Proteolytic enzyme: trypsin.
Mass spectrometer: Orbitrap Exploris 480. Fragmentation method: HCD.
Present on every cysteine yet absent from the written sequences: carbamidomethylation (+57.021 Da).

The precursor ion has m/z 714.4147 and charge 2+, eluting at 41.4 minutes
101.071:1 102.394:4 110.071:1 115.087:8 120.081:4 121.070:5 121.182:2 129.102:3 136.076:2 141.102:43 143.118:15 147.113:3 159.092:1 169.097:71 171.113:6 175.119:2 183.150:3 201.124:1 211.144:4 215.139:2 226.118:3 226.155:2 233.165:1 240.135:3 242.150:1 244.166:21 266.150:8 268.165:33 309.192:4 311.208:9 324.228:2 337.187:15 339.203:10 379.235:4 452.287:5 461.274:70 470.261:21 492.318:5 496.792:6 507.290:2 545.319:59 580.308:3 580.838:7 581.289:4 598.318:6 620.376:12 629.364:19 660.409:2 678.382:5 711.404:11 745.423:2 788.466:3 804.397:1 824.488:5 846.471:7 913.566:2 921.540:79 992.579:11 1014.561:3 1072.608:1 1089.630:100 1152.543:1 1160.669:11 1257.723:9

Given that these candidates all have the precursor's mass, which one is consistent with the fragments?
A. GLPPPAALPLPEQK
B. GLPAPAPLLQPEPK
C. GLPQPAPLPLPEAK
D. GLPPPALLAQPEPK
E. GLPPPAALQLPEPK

(B)
Per candidate, the matched b and y ions number 9 for A, 20 for B, 7 for C, 10 for D and 11 for E.

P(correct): 99%
Fragment ions:
- immonium Q, 101.071
- y1-H2O, 129.102
- int PA-CO, 141.102
- a2, 143.118
- y1, 147.113
- int PA, 169.097
- b2, 171.113
- int LP-CO, 183.150
- int LP, 211.144
- int QP, 226.118
- y2-H2O, 226.155
- int APA, 240.135
- int LQ, 242.150
- y2, 244.166
- int PAP, 266.150
- b3, 268.165
- a4, 311.208
- int PLL, 324.228
- int PAPA, 337.187
- b4, 339.203
- int LPAP, 379.235
- int PLLQ, 452.287
- y8++, 461.274
- y4, 470.261
- int PAPLL, 492.318
- y9++, 496.792
- b6, 507.290
- y10++, 545.319
- y5-H2O, 580.308
- y11++, 580.838
- y5-NH3, 581.289
- y5, 598.318
- int PAPLLQ, 620.376
- y12++, 629.364
- int PLLQPE, 678.382
- y6, 711.404
- y7, 824.488
- y8, 921.540
- y9, 992.579
- y10-NH3, 1072.608
- y10, 1089.630
- y11, 1160.669
- y12, 1257.723